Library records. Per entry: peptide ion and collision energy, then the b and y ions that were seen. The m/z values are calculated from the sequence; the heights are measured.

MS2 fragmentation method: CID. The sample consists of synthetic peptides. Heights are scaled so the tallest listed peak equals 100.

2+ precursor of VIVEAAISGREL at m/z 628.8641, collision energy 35
213.160	5	b2
261.145	5	y2
312.228	3	b3
417.246	14	y3
441.271	8	b4
473.254	2	y9^2
474.267	84	y4
498.795	22	b10^2
512.308	14	b5
522.788	7	y10^2
561.299	73	y5
563.317	100	b11^2
579.330	3	y11^2
583.345	33	b6
674.383	36	y6
696.429	50	b7
745.420	25	y7
783.461	43	b8
816.457	15	y8
840.483	3	b9
945.500	11	y9
996.584	37	b10
1044.568	17	y10
1125.626	19	b11

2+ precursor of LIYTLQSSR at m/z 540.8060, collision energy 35
175.119	2	y1
227.175	23	b2
262.151	4	y2
349.183	13	y3
390.239	8	b3
427.722	24	y7^2
477.242	25	y4
484.264	3	y8^2
491.286	7	b4
590.326	11	y5
604.370	11	b5
691.373	21	y6
732.429	9	b6
819.461	4	b7
854.437	100	y7
906.493	2	b8

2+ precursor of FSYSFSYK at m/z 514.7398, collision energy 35
147.113	1	y1
235.108	30	b2
310.176	2	y2
397.208	11	y3
398.171	6	b3
441.206	3	y7^2
485.203	5	b4
544.277	11	y4
631.309	29	y5
632.271	9	b5
794.372	100	y6
881.404	23	y7
882.367	9	b7

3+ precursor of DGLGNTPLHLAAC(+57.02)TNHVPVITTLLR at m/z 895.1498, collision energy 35
558.252	2	b6
603.382	2	y5
631.883	1	y11^2
716.466	2	y6
762.422	1	y13^2
768.389	2	b8
797.940	2	y14^2
815.535	4	y7
833.459	3	y15^2
836.897	37	b16^2
886.431	36	b17^2
905.448	2	b9
912.588	100	y8
958.530	5	y17^2
1011.656	10	y9
1018.532	3	b10
1063.599	30	y19^2
1089.569	3	b11
1114.123	7	y20^2
1148.715	3	y10
1160.606	2	b12
1171.144	5	y21^2
1199.655	9	y22^2
1255.165	1	b24^2
1535.727	3	b15

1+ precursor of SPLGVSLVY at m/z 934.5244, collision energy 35
298.176	1	b3
355.198	2	b4
454.266	20	b5
541.298	6	b6
637.356	3	y6
654.382	35	b7
750.440	2	y7
753.451	100	b8

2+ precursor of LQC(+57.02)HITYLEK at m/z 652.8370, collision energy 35
242.150	16	b2
276.155	8	y2
383.721	2	y6^2
389.239	14	y3
402.181	12	b3
452.250	3	y7^2
515.263	1	b8^2
532.266	59	y8^2
539.240	11	b4
552.303	18	y4
579.784	2	b9^2
596.295	9	y9^2
753.371	10	b6
766.435	25	y6
903.493	42	y7
916.435	14	b7
1029.519	21	b8
1063.524	100	y8
1158.561	28	b9

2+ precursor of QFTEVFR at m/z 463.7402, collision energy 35
175.119	10	y1
276.134	10	b2
322.187	100	y2
326.177	22	y5^2
421.256	52	y3
550.298	21	y4
651.346	27	y5

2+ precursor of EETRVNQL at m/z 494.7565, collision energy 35
258.624	4	b4^2
259.092	9	b2
260.160	35	y2
360.140	9	b3
365.180	13	b6^2
374.203	57	y3
429.209	100	b7^2
473.272	52	y4
516.241	9	b4
615.310	22	b5
629.373	9	y5
729.353	13	b6
730.421	30	y6
857.411	9	b7
859.463	4	y7

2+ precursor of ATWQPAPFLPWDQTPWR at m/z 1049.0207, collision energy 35
458.251	10	y3
487.230	8	b4
559.299	5	y4
584.283	2	b5
655.320	17	b6
687.357	10	y5
721.864	10	y11^2
757.383	2	y12^2
802.384	5	y6
805.909	43	y13^2
869.939	20	y14^2
899.441	11	b8
962.978	23	y15^2
988.464	1	y7
1012.525	50	b9
1013.502	12	y16^2
1085.516	100	y8
1109.578	1	b10
1198.600	20	y9
1295.657	4	b11
1345.669	3	y10
1410.684	5	b12
1442.722	88	y11
1513.759	7	y12
1538.743	3	b13
1610.811	95	y13
1639.790	9	b14
1738.870	1	y14
1922.922	2	b16

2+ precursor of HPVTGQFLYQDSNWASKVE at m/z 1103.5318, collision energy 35
375.224	6	y3
462.256	13	y4
533.293	11	y5
620.315	4	b6
719.372	9	y6
720.344	6	y12^2
744.349	2	b13^2
767.383	8	b7
833.415	6	y7
837.389	11	b14^2
872.908	6	b15^2
880.468	21	b8
916.424	6	b16^2
920.447	60	y8
936.942	4	y16^2
980.471	8	b17^2
986.476	4	y17^2
1030.005	92	b18^2
1035.474	100	y9
1043.531	19	b9
1163.533	11	y10
1171.589	13	b10
1286.616	26	b11
1326.596	25	y11
1373.648	6	b12
1439.680	11	y12
1487.691	9	b13
1586.749	9	y13
1673.771	13	b14
1744.808	15	b15
1771.829	6	y15
1831.840	8	b16
1872.876	25	y16
1971.945	28	y17